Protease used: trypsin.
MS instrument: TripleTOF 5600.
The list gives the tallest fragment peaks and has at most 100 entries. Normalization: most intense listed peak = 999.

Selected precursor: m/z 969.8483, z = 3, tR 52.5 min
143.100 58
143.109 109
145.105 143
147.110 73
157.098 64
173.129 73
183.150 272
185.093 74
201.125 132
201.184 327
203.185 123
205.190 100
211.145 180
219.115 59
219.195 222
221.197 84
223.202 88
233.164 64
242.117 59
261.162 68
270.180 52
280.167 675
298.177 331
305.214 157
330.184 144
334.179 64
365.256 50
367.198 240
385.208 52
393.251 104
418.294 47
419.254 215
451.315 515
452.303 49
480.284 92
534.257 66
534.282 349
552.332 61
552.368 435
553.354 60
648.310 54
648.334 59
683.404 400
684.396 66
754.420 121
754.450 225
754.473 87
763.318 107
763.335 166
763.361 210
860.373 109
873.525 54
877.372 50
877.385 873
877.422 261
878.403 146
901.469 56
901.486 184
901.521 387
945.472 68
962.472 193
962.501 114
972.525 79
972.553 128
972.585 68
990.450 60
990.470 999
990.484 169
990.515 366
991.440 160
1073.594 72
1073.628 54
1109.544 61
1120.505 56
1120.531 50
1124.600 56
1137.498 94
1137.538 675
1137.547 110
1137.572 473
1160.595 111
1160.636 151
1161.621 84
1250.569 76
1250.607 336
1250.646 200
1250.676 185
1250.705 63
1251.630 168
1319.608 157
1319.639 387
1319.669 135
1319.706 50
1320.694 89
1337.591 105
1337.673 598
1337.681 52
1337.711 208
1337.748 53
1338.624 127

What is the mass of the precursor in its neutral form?
That works out to 2906.523 Da: (m/z − 1.00728) × 3.

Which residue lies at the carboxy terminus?
Lysine [K].

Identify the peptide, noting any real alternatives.
* (+304.21)-NDNDNIFLSPLSISTAFAMTK(+304.21) (prob. 99%)

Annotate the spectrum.
280.167 int LSP-H2O; 298.177 int LSP; 305.214 intact tag; 385.208 int SPLS; 419.254 b1+; 451.315 y1+; 534.282 b2+; 552.368 y2+; 648.334 b3+; 683.404 y3+; 754.450 y4+; 763.361 b4+; 860.373 b5-NH3+; 877.385 b5+; 901.521 y5+; 972.553 y6+; 990.484 b6+; 1073.594 y7+; 1120.531 b7-NH3+; 1137.547 b7+; 1160.636 y8+; 1250.646 b8+; 1319.639 b9-H2O+; 1337.673 b9+

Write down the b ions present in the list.
b1, b2, b3, b4, b5, b6, b7, b8 and b9.

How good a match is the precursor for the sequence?
Taking 969.8509 as the calculated m/z, the error equals -2.7 ppm.